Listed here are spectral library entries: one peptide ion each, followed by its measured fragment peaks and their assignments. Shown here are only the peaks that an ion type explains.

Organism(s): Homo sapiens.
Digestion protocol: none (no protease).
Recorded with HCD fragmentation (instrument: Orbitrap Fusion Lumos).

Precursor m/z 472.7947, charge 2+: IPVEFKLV
120.081 10 Imm-F
183.149 12 a2
211.143 9 b2
231.170 10 y2
326.171 12 int(PVE)
348.707 10 b6-H2O(2+)
357.712 16 b6(2+)
416.252 100 y7(2+)
506.334 10 y4
518.298 9 int(EFKL)
601.332 16 int(PVEFK)
617.365 18 y5-H2O
635.377 29 y5
714.419 18 b6
734.443 22 y6
831.500 19 y7
Confidence in the match: firm, 99%